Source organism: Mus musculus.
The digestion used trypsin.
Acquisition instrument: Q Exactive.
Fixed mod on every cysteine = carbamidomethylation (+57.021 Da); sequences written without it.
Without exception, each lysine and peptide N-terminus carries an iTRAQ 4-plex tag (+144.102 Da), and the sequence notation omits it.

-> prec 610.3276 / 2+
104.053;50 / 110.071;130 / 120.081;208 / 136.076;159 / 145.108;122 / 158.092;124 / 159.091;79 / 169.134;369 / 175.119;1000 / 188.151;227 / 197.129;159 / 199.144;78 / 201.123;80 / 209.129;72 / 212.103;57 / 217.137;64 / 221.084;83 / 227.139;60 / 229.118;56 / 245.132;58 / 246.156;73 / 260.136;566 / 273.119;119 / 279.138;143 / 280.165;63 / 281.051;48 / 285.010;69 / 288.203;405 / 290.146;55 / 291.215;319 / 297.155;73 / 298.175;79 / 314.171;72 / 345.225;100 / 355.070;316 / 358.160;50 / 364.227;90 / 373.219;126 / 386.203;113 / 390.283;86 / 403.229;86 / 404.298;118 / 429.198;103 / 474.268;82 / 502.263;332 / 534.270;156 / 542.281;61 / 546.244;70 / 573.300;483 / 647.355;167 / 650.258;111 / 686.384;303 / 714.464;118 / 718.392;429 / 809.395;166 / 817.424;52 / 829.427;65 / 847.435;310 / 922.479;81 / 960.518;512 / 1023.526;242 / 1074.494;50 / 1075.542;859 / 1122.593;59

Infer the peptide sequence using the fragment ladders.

The neutral mass of the precursor (m/z 610.3276, 2+) is 1218.641 Da.

y series, read from the C-terminus, starting from water plus a proton (19.018):
y1 175.119: +156.101 = R
y2 290.146: +115.027 = D
y3 403.229: +113.083 = L/I
y4 534.270: +131.041 = M
y5 647.355: +113.085 = L/I
y6 718.392: +71.037 = A
y7 847.435: +129.043 = E
y8 960.518: +113.083 = L/I
What is left from the last y ion to MH+: 259.13 = D with the terminal +144.10

b series, reading in from the N-terminus, initial value a proton (1.007):
b1 260.136: +259.129 = D with the terminal +144.10
b2 373.219: +113.083 = L/I
b3 502.263: +129.044 = E
b4 573.300: +71.037 = A
b5 686.384: +113.084 = L/I
b6 817.424: +131.040 = M
The whole peptide (MH+ - H2O) lies 384.21 above the last b ion, matching a stretch that the mass alone does not identify

DLEALMLDR matches; calculated mass 1218.640 Da. Telling L from I takes more than these masses.

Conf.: secure, 99%
Explained peaks: 104.053 Imm-M, 145.108 cleaved tag, 158.092 y1-17, 175.119 y1, 201.123 int. LD-28, 217.137 int. LM-28, 229.118 int. LD, 245.132 int. LM, 260.136 b1, 273.119 y2-17, 290.146 y2, 314.171 int. LEA, 345.225 a2, 373.219 b2, 386.203 y3-17, 403.229 y3, 474.268 a3, 502.263 b3, 534.270 y4, 573.300 b4, 647.355 y5, 686.384 b5, 718.392 y6, 817.424 b6, 829.427 y7-18, 847.435 y7, 960.518 y8